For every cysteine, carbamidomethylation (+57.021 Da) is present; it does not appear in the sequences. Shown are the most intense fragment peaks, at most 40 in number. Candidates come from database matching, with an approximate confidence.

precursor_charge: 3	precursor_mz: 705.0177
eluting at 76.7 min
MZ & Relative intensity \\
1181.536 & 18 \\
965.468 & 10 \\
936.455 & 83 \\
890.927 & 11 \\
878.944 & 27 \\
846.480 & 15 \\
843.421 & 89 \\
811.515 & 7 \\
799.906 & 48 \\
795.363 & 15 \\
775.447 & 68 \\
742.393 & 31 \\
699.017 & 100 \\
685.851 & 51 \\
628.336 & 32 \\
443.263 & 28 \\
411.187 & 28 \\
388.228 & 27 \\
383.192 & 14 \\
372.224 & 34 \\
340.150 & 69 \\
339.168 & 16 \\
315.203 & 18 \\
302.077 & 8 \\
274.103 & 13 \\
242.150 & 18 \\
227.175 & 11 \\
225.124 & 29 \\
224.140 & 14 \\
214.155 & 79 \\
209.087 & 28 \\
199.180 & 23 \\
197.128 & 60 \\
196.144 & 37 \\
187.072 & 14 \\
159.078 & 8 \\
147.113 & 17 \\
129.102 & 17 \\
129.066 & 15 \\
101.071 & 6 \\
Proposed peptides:
1. QIDASDLDEAEDRVIAGPAK: 0.50
2. QIDASDIDEAEDRVIAGPAK: 0.50
The I/L forms fit the peaks equally well.
Measured neutral mass: 2112.031 Da
Peak annotations for the first candidate:
101.071: a1
129.066: int AG
129.102: y1-H2O
147.113: y1
159.078: int AS
187.072: int DA
214.155: a2
224.140: b2-H2O
225.124: b2-NH3
242.150: b2
274.103: int DAS
315.203: y3
339.168: b3-H2O
340.150: b3-NH3
372.224: y4
411.187: b4-NH3
443.263: y5
628.336: y12²⁺
685.851: y13²⁺
699.017: precursor-H2O³⁺
742.393: y14²⁺
799.906: y15²⁺
811.515: y8
843.421: y16²⁺
878.944: y17²⁺
890.927: b17-H2O²⁺
936.455: y18²⁺

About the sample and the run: Label-free proteomics of water kefir lactic acid bacteria (Lactobacillus nagelii and Lactobacillus hordei) grown alone or in co-culture with Saccharomyces cerevisiae, to predict metabolic exchange between bacteria and yeast. Cultures were grown in water kefir medium for 10 h in triplicate; this dataset holds a single-culture L. hordei run. Sample details: organism: Liquorilactobacillus hordei; strain: TMW 1.1822; material: whole culture cells; treatment: none (single culture); time: 10 hour; medium: water kefir medium. Enzyme: trypsin. Fragment spectra were generated by HCD and measured on Q Exactive HF.